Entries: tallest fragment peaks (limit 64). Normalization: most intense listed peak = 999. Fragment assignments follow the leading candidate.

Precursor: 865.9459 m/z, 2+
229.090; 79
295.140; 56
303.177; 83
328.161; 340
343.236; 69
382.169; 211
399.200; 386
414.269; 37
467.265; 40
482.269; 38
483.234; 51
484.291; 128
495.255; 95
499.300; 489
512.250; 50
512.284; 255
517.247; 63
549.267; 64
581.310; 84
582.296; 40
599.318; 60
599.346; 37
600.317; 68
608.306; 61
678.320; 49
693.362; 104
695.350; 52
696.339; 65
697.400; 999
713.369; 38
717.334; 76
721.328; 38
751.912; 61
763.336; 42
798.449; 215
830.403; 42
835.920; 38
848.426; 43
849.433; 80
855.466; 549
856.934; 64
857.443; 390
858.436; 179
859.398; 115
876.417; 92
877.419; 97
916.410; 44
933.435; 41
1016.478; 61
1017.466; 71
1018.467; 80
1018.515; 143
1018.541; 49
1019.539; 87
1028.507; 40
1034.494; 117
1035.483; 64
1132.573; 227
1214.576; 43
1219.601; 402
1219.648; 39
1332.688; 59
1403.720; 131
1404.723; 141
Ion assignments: nothing assigned
Top candidate: unidentified

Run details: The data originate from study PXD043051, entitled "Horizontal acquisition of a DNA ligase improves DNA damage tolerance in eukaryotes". The sample derives from Adineta vaga. Recorded for this sample: material: whole animal soluble protein extract. The digesting enzyme was trypsin. Run on timsTOF Pro.